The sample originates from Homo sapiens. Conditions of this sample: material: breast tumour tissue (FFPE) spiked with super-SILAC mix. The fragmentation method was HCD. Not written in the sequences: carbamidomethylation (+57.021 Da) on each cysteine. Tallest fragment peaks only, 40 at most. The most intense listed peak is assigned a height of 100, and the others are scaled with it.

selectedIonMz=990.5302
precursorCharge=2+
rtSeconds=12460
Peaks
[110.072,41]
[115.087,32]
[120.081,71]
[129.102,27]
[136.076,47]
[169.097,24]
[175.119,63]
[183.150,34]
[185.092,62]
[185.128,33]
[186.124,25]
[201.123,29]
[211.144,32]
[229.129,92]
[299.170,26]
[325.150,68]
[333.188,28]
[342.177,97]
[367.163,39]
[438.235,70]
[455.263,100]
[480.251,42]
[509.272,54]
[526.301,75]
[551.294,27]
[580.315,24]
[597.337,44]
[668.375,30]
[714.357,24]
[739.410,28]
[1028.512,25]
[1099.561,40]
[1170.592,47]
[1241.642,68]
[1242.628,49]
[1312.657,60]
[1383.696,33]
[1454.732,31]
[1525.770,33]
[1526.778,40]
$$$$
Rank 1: (+43.01)-AARLAAAAAAAQSVYAFSAR 0.98
Precursor error: +6.1 ppm; Share of listed intensity explained: 61%; Protein match: Glutathione peroxidase 1 (GPX1, P07203); Taxon: Homo sapiens; Neutral mass: 1979.046 Da; Order taken from the database: A1-L4, Q12-V14, S18-A19
Identified fragments: 120.08 (Imm-F) | 136.08 (Imm-Y) | 175.12 (y1) | 185.13 (int. LA) | 229.13 (y2-NH3) | 333.19 (y3) | 342.18 (int. AAAQ) | 480.25 (y4) | 526.30 (b5) | 551.29 (y5) | 580.32 (b6-NH3) | 597.34 (b6) | 668.38 (b7) | 714.36 (y6) | 739.41 (b8) | 1028.51 (y9) | 1099.56 (y10) | 1170.59 (y11) | 1241.64 (y12) | 1312.66 (y13) | 1383.70 (y14) | 1454.73 (y15) | 1525.77 (y16) | 1526.78 (y16 13C)